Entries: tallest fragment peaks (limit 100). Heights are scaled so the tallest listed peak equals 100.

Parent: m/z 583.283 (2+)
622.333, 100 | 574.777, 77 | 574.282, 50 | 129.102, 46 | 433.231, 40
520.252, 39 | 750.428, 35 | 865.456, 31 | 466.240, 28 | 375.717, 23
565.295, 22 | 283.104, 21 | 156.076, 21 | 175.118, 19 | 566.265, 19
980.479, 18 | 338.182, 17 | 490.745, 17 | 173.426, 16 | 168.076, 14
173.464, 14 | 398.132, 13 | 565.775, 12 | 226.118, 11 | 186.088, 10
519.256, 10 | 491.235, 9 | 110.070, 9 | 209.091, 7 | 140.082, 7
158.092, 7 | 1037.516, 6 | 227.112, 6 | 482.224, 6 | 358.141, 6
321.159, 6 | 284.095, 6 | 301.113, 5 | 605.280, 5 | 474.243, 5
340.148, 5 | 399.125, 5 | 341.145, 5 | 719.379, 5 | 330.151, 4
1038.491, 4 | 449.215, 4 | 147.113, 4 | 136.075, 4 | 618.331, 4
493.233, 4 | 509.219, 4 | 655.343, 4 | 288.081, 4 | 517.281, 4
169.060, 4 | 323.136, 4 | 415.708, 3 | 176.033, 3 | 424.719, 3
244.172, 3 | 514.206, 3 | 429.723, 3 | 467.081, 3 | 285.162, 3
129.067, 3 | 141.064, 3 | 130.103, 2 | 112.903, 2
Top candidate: QGN[Deamidated]DKGVQYR, very high, 99%
Modifications: deamidation on N3; Chemical formula: C48H76N16O18; Explained intensity: 61%; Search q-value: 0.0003; Precursor neutral mass: 1164.551 Da; Stretches of unproven order: G6-V7
Peak annotations:
  175.118 y1
  338.182 y2
  466.240 y3
  622.333 y5
  750.428 y6
  375.717 y6²⁺
  865.456 y7
  433.231 y7²⁺
  980.479 y8
  490.745 y8²⁺
  519.256 y9²⁺
  186.088 b2
  301.113 b3
  321.159 y2-NH3
  449.215 y3-NH3
  424.719 y7-NH3²⁺
  168.076 b2-H2O
  169.060 b2-NH3
  283.104 b3-H2O
  398.132 b4-H2O
  158.092 a2
  574.282 precursor-H2O²⁺
  574.777 precursor-NH3²⁺
  288.081 int. GN[Deamidated]D
  136.075 imm. Y

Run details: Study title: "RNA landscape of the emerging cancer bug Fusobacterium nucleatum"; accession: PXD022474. The biological material was derived from Fusobacterium nucleatum subsp. nucleatum ATCC 23726. Sample conditions: strain: ATCC 23726. Protease: trypsin. Acquisition details: instrument Orbitrap Fusion, fragmentation HCD.